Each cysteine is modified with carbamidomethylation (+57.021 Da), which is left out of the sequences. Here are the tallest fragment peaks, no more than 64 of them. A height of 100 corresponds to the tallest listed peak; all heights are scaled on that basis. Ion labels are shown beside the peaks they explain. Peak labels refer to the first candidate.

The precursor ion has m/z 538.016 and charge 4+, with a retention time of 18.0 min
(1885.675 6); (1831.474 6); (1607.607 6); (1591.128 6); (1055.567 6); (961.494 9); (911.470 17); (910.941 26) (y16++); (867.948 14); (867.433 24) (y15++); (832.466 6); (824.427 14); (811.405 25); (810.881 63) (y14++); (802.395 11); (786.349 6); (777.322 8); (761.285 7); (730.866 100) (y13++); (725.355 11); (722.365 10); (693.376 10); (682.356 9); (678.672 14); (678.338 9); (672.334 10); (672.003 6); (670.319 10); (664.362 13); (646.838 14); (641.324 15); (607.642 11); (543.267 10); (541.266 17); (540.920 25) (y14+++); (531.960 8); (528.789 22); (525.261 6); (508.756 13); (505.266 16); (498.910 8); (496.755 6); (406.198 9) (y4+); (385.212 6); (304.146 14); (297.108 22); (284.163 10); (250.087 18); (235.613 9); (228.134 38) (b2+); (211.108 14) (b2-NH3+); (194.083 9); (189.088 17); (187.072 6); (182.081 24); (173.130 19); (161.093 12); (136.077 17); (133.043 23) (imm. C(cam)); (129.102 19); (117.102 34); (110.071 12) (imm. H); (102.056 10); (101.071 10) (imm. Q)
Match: VQTSLCPAHQDKLQHGSKD (highly likely, 90%)
PTMs: only the fixed ones
Chemical formula: C89H145N29O31S
Theoretical neutral mass: 2148.0382 Da
Share of listed intensity explained: 35%
Organism: Homo sapiens
Order not shown by the fragments: V1-Q2, P7-H15, G16-D19

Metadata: Organism of origin: Homo sapiens. Dissociation method: HCD.